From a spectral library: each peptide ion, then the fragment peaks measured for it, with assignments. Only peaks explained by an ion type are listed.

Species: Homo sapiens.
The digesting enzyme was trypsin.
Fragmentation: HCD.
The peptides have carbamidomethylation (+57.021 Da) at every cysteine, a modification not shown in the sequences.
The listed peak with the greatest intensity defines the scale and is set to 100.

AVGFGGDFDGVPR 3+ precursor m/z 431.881
120.082 [96] (imm F), 136.590 [3] (y2(2+)), 143.119 [46] (a2), 158.093 [4] (y1-17), 171.114 [20] (b2),
175.120 [21] (y1), 177.103 [33] (GF-28 internal), 205.098 [15] (GF internal), 228.135 [11] (b3), 230.078 [7] (GGD internal),
235.109 [7] (DF-28 internal), 255.146 [27] (y2-17), 262.120 [6] (GFG internal), 263.103 [8] (DF internal), 272.173 [75] (y2),
371.242 [7] (y3), 377.147 [8] (FGGD internal), 428.264 [100] (y4), 525.281 [11] (y5-18), 543.292 [47] (y5),
586.264 [4] (b7-18), 604.274 [9] (b7), 672.349 [4] (y6-18), 690.360 [11] (y6), 862.409 [4] (y8),
901.420 [5] (y9-18), 919.430 [18] (y9)
Probability correct: 99%

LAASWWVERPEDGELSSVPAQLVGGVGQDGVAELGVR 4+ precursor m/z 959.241
159.091 [12] (imm W), 169.096 [8] (PA internal), 175.118 [10] (y1), 185.128 [11] (b2), 297.155 [63] (PAQ internal),
331.208 [16] (y3), 410.239 [25] (PAQL internal), 444.292 [19] (y4), 509.309 [13] (PAQLV internal), 573.335 [14] (y5),
644.372 [39] (y6), 800.463 [42] (y8), 813.878 [10] (b14(2+)), 870.416 [12] (b15(2+)), 911.491 [10] (y19(2+)),
915.486 [32] (y9), 948.452 [15] (b17-18(2+)), 997.979 [19] (b18-18(2+)), 1043.539 [17] (y10), 1083.535 [8] (y11-17),
1099.561 [24] (b9), 1100.565 [100] (y11), 1199.622 [10] (y12), 1256.651 [22] (y13), 1313.677 [68] (y14),
1412.741 [17] (y15), 2012.974 [30] (b18)
Probability correct: 99%